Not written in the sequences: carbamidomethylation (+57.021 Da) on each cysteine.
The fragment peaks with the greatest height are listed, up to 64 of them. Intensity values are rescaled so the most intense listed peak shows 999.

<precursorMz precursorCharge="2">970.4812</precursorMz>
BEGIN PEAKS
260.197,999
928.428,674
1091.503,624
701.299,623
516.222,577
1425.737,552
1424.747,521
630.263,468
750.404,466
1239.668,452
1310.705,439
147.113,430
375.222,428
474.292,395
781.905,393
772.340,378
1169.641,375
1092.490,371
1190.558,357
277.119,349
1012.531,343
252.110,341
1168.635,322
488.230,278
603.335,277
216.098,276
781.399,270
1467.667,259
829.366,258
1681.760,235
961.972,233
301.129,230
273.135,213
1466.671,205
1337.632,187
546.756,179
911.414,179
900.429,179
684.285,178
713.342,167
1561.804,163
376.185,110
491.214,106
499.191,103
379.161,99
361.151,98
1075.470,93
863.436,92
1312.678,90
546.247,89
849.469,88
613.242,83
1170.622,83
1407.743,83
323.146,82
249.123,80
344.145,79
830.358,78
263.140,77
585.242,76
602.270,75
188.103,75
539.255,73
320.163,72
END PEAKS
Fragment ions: 147.113 = y1, 260.197 = y2, 375.222 = y3, 474.292 = y4, 603.335 = y5, 750.404 = y6, 849.469 = y7, 1012.531 = y8, 1168.635 = y10, 1239.668 = y11, 1310.705 = y12, 1424.747 = y13, 1561.804 = y14, 781.399 = y14++, 216.098 = b2, 379.161 = b3, 516.222 = b4, 630.263 = b5, 701.299 = b6, 772.340 = b7, 829.366 = b8, 928.428 = b9, 1091.503 = b10, 546.247 = b10++, 1190.558 = b11, 1337.632 = b12, 1466.671 = b13, 361.151 = b3-H2O, 499.191 = b4-NH3, 613.242 = b5-NH3, 684.285 = b6-NH3, 911.414 = b9-NH3, 188.103 = a2, 602.270 = a5, 900.429 = a9, 961.972 = precursor-NH3++, 249.123 = internal FE-CO, 252.110 = internal HN, 263.140 = internal VY, 273.135 = internal YH-CO, 277.119 = internal FE, 301.129 = internal YH, 320.163 = internal GVY, 323.146 = internal HNA, 344.145 = internal EVD, 376.185 = internal VFE, 491.214 = internal FEVD, 781.905 = y14++ M+1, 1169.641 = y10 M+1, 1467.667 = b13 M+1
Possible peptides: {"NTYHNAAGVYVFEVDLK": "99%"}
Formula: C89H130N22O27
Precursor mass error: +0.1 ppm
Explained intensity: 85%
Bonds covered: 15 of 16
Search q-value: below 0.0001
Organism: Bdellovibrio bacteriovorus
Measured neutral mass: 1938.948 Da
Order not shown by the fragments: N1-T2

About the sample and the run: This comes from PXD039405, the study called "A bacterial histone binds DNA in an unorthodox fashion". The sample: organism: Bdellovibrio bacteriovorus; material: cells; extract: whole cell extract; method: Q Exactive, HCD, 120 min gradient. Proteolytic enzyme: trypsin. Ions fragmented via HCD.